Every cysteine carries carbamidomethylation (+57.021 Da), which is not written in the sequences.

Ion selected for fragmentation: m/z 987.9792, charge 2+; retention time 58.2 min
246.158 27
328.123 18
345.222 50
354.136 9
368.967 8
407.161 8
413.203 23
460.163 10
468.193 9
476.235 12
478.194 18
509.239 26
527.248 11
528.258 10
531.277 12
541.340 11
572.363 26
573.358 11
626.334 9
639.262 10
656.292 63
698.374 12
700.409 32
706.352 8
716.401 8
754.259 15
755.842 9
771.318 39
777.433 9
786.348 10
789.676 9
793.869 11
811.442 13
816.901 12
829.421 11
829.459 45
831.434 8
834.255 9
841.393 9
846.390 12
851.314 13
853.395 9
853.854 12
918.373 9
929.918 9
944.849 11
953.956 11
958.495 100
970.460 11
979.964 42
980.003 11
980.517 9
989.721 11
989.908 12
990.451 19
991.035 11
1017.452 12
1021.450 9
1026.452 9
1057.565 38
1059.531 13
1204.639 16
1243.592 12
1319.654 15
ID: [-17.0265]-QTISNEDFVEEQNLVAR (prob. 99%)
Chemical formula: C84H131N23O32
Calculated monoisotopic mass: 1973.9330 Da
Share of listed intensity explained: 51%
Residues the ladder does not order: Q1-S4, N13-L14, A16-R17
Marked peaks:
246.158 27 y2
328.123 18 none
345.222 50 y3
354.136 9 none
368.967 8 none
407.161 8 none
413.203 23 b4
460.163 10 none
468.193 9 none
476.235 12 none
478.194 18 none
509.239 26 b5-H2O
527.248 11 b5
528.258 10 none
531.277 12 none
541.340 11 none
572.363 26 y5
573.358 11 none
626.334 9 none
639.262 10 b6-NH3
656.292 63 b6
698.374 12 none
700.409 32 y6
706.352 8 none
716.401 8 none
754.259 15 none
755.842 9 none
771.318 39 b7
777.433 9 none
786.348 10 none
789.676 9 none
793.869 11 none
811.442 13 y7-H2O
816.901 12 none
829.421 11 none
829.459 45 y7
831.434 8 none
834.255 9 none
841.393 9 none
846.390 12 none
851.314 13 none
853.395 9 none
853.854 12 none
918.373 9 b8
929.918 9 none
944.849 11 none
953.956 11 none
958.495 100 y8
970.460 11 none
979.964 42 none
980.003 11 none
980.517 9 none
989.721 11 none
989.908 12 none
990.451 19 none
991.035 11 none
1017.452 12 b9
1021.450 9 none
1026.452 9 none
1057.565 38 y9
1059.531 13 none
1204.639 16 y10
1243.592 12 none
1319.654 15 y11

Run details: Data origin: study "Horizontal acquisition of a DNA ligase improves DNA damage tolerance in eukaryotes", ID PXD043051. The material is from Adineta vaga. Conditions of this sample: material: whole animal soluble protein extract. enzyme=trypsin. Instrument | timsTOF Pro.